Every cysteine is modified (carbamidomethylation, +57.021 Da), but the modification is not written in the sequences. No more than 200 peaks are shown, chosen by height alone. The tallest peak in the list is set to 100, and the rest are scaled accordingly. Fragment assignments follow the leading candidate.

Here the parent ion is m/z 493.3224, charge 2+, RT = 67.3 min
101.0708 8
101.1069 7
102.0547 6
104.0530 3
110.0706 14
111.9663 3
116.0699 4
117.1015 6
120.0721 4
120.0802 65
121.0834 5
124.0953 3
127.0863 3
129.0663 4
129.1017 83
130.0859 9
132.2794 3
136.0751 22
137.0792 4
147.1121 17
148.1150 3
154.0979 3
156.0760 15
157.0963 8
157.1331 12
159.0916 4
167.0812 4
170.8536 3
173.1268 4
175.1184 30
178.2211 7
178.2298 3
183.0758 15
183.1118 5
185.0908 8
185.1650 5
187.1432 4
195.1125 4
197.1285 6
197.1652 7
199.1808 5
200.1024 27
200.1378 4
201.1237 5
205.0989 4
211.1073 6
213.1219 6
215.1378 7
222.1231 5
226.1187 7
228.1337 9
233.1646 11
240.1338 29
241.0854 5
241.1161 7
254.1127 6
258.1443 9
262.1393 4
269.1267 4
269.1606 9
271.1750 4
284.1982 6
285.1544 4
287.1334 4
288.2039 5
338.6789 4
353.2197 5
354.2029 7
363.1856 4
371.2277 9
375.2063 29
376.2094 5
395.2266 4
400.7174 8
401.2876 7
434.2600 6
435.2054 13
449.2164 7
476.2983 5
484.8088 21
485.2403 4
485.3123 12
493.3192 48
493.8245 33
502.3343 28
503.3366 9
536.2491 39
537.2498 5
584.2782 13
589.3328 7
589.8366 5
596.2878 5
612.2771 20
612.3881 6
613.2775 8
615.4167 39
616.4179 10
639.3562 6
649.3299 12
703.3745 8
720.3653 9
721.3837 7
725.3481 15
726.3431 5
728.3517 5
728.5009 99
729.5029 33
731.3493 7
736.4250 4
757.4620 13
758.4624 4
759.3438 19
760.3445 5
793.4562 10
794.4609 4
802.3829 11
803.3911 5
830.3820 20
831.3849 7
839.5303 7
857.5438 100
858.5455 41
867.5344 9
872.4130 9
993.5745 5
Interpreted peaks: 857.5438 y7 | 728.5009 y6 | 493.3192 precursor++ | 858.5455 y7 iso1 | 615.4167 y5 | 729.5029 y6 iso1 | 493.8245 precursor++ iso1 | 175.1184 y1 | 240.1338 b2-H2O | 502.3343 y4 | 484.8088 precursor-NH3++ | 485.3123 precursor-NH3++ iso1 | 616.4179 y5 iso1 | 503.3366 y4 iso1 | 258.1443 b2 | 371.2277 b3 | 401.2876 y3 | 101.1069 a1 | 354.2029 b3-NH3 | 241.1161 b2-NH3 | 839.5303 y7-H2O | 102.0547 imm(E) | 353.2197 b3-H2O | 288.2039 y2 | 271.1750 y2-NH3
Likeliest peptide: KELLTLIR [firm]
PTMs: none
Elemental formula: C45H84N12O12
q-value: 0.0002
Protein match: Peroxisomal acyl-coenzyme A oxidase 1 (ACOX1, Q15067)
Organism: Homo sapiens
Specificity: one end was not made by the enzyme

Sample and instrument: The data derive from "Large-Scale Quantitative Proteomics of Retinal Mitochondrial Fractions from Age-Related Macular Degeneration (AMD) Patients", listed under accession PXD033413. Sample organism: Homo sapiens. Recorded for this sample: material: retinal pigment epithelium, organelle-enriched fraction; clinical group: early AMD (Minnesota Grading System stage 2). Protease used: trypsin. The mass spectrometer used for acquisition was Orbitrap Fusion Lumos.